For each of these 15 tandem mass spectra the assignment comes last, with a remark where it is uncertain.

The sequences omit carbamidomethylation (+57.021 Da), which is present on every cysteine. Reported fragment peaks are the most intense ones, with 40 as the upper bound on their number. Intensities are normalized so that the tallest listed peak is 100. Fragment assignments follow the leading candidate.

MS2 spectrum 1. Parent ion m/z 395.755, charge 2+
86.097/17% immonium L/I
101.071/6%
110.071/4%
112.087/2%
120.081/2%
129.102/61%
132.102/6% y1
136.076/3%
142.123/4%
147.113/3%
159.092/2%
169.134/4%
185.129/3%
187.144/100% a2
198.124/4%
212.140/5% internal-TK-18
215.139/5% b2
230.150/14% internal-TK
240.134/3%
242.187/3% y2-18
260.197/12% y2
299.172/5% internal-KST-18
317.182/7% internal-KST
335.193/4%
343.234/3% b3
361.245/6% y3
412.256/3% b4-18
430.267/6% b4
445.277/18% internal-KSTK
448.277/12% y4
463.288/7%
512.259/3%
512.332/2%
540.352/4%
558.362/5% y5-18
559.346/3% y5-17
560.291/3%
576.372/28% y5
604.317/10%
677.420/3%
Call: TIKSTKL - 99%
Chemical formula: C35H67N9O11; Residues whose order the peaks leave open: T1-I2

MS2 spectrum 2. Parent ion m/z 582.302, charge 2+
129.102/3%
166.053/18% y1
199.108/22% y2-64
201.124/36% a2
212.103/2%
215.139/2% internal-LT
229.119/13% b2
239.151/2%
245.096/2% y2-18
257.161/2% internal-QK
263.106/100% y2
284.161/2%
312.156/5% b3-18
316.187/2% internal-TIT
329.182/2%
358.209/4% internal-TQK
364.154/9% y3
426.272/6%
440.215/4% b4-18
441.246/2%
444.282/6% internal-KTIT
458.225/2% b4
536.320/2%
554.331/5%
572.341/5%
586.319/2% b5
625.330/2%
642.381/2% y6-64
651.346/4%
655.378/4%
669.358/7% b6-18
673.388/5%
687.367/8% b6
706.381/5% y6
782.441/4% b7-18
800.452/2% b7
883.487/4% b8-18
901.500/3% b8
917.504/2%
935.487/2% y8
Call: DLTQKTITPM(ox) - 99%
Chemical formula: C49H86N12O18S; Residues whose order the peaks leave open: D1-L2, T3-Q4

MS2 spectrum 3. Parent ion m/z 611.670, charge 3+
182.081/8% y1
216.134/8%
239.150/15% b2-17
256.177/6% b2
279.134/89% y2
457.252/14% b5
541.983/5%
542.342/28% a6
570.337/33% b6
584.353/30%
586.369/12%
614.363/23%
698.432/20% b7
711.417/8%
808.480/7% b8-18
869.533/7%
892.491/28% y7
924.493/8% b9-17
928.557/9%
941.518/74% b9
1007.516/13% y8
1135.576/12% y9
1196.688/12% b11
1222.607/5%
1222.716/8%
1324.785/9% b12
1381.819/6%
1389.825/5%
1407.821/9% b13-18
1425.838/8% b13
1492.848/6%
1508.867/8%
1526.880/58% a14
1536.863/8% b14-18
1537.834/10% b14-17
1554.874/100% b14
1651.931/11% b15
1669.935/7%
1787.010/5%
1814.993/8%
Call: VRGSGIKQDVRKTEPY - 99%
Chemical formula: C79H133N25O25; Residues whose order the peaks leave open: V1-R2, G3-G5, V10-R11

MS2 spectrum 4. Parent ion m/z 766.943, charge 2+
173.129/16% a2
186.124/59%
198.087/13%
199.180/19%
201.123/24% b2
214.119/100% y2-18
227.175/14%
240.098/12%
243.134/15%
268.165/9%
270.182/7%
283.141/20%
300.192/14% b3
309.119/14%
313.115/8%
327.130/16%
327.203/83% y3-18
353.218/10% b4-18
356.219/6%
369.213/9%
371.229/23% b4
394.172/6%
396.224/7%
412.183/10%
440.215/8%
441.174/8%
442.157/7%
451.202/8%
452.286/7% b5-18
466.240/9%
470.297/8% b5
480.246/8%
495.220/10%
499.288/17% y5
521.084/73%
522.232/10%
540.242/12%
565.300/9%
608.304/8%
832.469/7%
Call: TVVAVVGIGHTPGIVN - 90%
Chemical formula: C69H117N19O20; Residues whose order the peaks leave open: T1-V2, V6-T11, P12-N16

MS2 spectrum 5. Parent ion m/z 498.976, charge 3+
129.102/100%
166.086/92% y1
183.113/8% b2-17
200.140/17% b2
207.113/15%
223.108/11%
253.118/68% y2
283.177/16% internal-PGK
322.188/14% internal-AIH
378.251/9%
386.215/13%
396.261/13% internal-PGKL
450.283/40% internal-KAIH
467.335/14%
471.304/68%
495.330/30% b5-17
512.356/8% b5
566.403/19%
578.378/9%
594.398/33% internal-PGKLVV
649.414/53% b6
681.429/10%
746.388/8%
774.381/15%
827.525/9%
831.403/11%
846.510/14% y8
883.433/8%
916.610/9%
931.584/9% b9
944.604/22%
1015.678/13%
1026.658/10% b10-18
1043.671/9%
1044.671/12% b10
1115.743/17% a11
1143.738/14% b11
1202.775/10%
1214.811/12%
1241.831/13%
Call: AKKAIHPGKLVVSF - 98%
Chemical formula: C71H119N19O16; Residues whose order the peaks leave open: A1-K2, K3-I5, P7-K9

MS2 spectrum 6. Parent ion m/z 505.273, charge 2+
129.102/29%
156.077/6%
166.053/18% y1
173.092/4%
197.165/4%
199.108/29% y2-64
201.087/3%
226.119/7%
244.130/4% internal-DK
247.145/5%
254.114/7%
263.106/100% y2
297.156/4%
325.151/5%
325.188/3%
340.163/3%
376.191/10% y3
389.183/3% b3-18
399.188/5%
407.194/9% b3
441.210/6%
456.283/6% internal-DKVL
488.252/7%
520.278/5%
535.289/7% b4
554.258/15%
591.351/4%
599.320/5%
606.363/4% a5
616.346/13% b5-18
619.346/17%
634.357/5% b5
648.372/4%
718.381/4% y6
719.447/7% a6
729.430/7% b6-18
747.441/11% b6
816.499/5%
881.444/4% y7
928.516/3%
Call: KYDKVLPM(ox) - 99%
Chemical formula: C46H76N10O13S; Residues whose order the peaks leave open: none

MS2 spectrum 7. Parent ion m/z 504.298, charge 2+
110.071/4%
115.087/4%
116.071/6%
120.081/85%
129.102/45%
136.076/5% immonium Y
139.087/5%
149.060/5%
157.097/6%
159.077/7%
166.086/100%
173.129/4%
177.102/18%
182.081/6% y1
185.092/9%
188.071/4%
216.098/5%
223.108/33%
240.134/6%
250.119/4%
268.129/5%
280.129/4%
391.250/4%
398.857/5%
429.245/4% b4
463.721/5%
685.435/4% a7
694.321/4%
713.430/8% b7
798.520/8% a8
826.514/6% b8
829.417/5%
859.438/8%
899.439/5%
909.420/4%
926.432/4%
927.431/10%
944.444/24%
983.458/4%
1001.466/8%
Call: KKGDKGVIY - 50% or anything else - 50%

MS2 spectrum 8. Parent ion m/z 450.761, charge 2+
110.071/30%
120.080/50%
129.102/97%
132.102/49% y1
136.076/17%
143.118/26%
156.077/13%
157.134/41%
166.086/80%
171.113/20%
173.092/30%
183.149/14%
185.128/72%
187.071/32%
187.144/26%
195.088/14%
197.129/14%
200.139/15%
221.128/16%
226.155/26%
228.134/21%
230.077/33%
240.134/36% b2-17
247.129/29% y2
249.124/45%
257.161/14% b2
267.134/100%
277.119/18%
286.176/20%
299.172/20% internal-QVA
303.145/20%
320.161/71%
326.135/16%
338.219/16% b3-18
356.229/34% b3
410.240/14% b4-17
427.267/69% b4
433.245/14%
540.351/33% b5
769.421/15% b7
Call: KQVAINDL - 99%
Chemical formula: C39H69N11O13; Residues whose order the peaks leave open: K1-Q2

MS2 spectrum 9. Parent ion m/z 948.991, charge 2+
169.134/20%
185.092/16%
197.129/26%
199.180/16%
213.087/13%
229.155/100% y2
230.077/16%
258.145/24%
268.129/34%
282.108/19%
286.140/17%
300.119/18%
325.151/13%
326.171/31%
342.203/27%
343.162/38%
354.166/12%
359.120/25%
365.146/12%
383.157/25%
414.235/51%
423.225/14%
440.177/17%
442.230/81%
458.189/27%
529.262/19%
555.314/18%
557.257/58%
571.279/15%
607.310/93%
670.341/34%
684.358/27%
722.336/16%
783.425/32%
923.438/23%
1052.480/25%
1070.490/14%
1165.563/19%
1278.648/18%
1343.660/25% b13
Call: KMDPINGNLTSTAPVEPL - 25% or anything else - 75%

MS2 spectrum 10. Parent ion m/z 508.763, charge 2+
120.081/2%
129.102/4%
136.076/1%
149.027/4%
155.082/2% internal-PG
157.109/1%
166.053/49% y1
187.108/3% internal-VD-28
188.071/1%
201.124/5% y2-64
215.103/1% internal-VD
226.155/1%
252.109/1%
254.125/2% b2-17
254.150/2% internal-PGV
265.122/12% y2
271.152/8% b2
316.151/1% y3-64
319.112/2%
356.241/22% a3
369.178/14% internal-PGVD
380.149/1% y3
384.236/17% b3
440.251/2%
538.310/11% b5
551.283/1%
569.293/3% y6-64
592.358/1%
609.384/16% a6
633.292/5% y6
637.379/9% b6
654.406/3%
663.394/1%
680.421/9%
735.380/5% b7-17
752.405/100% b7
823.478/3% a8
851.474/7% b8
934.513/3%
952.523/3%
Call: RNIPGVDVM(ox) - 99%
Chemical formula: C42H73N13O14S; Residues whose order the peaks leave open: R1-N2, P4-G5

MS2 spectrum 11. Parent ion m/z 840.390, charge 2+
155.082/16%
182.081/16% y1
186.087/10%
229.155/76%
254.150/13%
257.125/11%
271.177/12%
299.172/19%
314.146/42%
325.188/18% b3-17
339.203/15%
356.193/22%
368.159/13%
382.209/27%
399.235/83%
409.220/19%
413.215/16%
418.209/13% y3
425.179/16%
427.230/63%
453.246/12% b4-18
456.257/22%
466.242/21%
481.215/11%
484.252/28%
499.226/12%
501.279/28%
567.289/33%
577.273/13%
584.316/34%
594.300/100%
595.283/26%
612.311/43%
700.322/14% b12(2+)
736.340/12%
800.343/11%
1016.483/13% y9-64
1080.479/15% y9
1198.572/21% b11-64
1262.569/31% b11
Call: KVNEEPM(ox)FAAEHVY - 80% or anything else - 20%

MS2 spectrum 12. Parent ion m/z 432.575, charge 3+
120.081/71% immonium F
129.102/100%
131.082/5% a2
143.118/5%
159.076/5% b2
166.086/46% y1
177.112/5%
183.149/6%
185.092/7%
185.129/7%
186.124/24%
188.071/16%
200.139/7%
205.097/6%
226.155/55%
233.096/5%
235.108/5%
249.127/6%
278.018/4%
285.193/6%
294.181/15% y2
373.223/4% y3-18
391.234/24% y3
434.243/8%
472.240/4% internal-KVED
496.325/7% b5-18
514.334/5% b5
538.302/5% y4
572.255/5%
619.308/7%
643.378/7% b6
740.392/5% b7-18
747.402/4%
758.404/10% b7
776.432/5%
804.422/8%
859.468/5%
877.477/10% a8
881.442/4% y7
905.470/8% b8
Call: TGKKVEDFPKF - 90%
Chemical formula: C61H94N14O17; Residues whose order the peaks leave open: T1-G2

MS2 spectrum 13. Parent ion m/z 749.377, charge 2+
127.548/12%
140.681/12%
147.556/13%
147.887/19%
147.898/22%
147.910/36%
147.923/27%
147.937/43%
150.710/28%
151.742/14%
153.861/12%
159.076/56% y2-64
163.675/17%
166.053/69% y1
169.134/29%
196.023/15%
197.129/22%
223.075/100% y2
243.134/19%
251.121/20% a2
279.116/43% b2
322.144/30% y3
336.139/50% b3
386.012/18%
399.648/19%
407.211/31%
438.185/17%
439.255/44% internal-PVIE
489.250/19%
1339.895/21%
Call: MFGVVGFPVIEVGM(ox) - 90%
Chemical formula: C70H108N14O18S2; Residues whose order the peaks leave open: M1-F2, V4-E11

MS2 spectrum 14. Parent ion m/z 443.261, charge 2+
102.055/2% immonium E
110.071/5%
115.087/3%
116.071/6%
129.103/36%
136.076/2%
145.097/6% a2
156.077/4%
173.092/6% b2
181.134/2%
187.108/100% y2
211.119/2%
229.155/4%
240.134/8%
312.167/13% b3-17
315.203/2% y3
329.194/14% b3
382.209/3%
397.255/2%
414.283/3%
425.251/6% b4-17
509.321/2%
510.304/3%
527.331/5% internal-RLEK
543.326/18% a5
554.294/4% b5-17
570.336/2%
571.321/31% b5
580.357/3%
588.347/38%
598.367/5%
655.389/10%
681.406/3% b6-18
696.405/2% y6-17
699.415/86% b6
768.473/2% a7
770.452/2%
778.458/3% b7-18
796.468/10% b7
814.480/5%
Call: TARLEKPA - 99%
Chemical formula: C38H68N12O12; Residues whose order the peaks leave open: T1-A2, L4-E5

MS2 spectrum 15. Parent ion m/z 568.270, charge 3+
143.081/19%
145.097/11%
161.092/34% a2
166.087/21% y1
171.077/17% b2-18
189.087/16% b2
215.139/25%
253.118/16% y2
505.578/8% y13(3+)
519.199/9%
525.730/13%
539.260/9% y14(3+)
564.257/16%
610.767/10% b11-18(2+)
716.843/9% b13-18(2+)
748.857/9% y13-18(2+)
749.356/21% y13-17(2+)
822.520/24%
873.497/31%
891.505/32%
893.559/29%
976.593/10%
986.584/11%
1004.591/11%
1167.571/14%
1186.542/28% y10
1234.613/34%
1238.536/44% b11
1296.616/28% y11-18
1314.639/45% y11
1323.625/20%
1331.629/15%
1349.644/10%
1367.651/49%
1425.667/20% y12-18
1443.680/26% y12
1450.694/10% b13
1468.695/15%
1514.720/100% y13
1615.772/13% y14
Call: STAEKAQENLQLVSF with a calcium ion in place of two protons (+37.947 Da); the site is not settled - 90%

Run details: Taxonomy: Caenorhabditis elegans. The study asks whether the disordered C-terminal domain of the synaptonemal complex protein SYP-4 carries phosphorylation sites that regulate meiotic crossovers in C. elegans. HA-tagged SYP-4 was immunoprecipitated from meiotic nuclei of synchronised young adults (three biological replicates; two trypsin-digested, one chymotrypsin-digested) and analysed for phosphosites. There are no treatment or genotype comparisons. Protease: chymotrypsin.